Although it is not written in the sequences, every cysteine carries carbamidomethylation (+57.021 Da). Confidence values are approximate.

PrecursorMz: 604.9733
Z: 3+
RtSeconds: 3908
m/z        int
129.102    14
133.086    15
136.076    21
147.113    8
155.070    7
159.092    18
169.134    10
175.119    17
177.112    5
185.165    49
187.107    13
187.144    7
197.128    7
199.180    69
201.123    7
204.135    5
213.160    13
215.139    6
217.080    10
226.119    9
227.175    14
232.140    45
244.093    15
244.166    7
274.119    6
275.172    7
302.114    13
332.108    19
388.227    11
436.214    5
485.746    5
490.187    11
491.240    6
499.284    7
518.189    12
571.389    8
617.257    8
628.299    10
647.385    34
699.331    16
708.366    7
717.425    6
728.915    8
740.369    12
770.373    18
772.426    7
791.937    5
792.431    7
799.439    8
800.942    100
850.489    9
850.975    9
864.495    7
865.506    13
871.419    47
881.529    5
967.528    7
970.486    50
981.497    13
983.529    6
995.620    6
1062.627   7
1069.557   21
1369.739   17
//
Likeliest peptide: LISEDWVVTAAHCGVR
Assignment confidence: confident
Runners-up: nothing close
PTMs: only the fixed ones | Elemental formula: C79H125N23O24S | Monoisotopic mass: 1811.8989 Da | Matched intensity: 34% | Measured neutral mass: 1811.898 Da | Peptide ends: one end was not made by the enzyme | Residues the ladder does not order: S3-W6, C13-V15
Assignments: imm. W at 159.09, y1 at 175.12, a2 at 199.18, b2 at 227.18, internal SED at 332.11, y8 2+ at 436.21, y9 2+ at 485.75, y4 at 491.24, internal SEDW at 518.19, y5 at 628.30, y6 at 699.33, y7 at 770.37, y8 at 871.42, y9 at 970.49, y10 at 1069.56

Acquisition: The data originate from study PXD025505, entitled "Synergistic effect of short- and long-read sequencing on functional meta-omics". The study compares short-read, long-read and hybrid metagenomic assemblies for gene and protein prediction. For one human fecal sample from a healthy volunteer, metatranscriptomic and metaproteomic data were used to check the metagenome-based protein predictions. The single metaproteomic run is searched against the predicted protein databases. Conditions of this sample: organism: human gut metagenome; material: feces; clinical group: healthy; extract: protein fraction from sequential DNA/RNA/protein extraction, in-gel tryptic digest. The enzyme used for digestion was trypsin. Acquisition instrument: Q Exactive HF.